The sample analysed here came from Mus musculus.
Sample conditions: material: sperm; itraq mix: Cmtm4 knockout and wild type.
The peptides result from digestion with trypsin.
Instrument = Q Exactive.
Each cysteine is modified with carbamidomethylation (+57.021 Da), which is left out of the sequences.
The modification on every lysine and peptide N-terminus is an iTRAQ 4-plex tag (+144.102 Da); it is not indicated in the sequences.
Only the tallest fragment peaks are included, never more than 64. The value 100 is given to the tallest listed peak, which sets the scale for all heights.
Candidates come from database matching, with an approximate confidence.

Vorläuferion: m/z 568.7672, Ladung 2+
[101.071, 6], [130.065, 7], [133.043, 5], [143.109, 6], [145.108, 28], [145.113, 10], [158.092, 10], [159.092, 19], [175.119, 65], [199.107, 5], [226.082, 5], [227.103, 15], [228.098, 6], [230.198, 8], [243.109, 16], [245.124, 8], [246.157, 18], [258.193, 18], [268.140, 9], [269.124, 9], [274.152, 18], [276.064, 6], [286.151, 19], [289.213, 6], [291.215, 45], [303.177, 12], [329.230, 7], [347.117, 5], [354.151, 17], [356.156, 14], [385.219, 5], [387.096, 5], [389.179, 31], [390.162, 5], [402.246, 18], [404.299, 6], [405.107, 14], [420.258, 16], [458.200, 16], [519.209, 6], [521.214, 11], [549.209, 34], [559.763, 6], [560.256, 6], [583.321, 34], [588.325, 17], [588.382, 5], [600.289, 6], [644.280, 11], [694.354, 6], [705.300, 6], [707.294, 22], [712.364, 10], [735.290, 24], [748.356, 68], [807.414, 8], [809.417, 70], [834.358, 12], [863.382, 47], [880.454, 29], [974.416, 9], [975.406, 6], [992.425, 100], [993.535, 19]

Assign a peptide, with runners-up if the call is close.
{"EDCWVQR": "very high, 99%"}

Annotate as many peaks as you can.
748.36  y5
175.12  y1
863.38  y6
549.21  b3
389.18  b2
145.11  intact tag
735.29  b4
707.29  a4
159.09  W immonium
286.15  y2-NH3
246.16  a1
274.15  b1
402.25  y3
588.33  y4
303.18  y2
834.36  b5
521.21  a3
158.09  y1-NH3
559.76  prec-H2O 2+
101.07  Q immonium
560.26  prec-NH3 2+
385.22  y3-NH3
133.04  C(cam) immonium

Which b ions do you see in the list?
b1, b2, b3, b4 and b5.

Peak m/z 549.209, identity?
The m/z 549.209 peak is b3, meaning the first 3 residues (EDC), charge 1+.

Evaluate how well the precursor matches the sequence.
m/z calculated: 568.7674. Resulting error: -0.3 ppm.

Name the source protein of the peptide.
Ppnx protein (4930519F16Rik, Q8K3S1), residues 202 to 208 (not unique: other genes encoding it, 1).